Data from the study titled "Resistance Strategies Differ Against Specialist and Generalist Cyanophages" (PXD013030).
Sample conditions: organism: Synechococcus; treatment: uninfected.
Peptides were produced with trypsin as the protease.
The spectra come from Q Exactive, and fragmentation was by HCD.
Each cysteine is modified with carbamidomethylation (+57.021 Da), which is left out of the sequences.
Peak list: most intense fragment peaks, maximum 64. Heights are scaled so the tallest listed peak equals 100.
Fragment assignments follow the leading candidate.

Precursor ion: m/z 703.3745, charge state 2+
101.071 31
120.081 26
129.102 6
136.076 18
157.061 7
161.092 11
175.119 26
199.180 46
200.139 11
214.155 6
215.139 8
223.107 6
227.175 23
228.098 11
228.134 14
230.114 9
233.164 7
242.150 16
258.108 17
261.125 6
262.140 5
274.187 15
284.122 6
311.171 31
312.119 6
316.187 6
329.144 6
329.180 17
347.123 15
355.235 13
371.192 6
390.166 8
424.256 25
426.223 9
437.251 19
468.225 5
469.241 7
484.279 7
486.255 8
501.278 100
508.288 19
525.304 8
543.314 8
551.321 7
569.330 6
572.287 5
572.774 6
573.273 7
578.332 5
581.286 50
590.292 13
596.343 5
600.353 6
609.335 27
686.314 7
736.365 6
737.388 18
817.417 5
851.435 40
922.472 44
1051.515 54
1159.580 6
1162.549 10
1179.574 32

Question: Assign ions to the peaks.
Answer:
- 175.119: y1 +R
- 274.187: y2 +V
- 437.251: y3 +Y
- 508.288: y4 +A
- 609.335: y5 +T
- 737.388: y6 +Q
- 851.435: y7 +N
- 426.223: y7²⁺
- 922.472: y8 +A
- 1051.515: y9 +E
- 1179.574: y10 +Q
- 590.292: y10²⁺
- 227.175: b2 +LL
- 355.235: b3 +Q
- 484.279: b4 +E
- 1162.549: y10-NH3
- 581.286: y10-H2O²⁺
- 199.180: a2
- 214.155: internal LQ-CO
- 230.114: internal QT
- 242.150: internal LQ
- 258.108: internal QE
- 329.144: internal QEA
- 371.192: internal LQE
- 101.071: Imm-Q
- 136.076: Imm-Y

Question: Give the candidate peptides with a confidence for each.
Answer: LLQEANQTAYVR [0.99]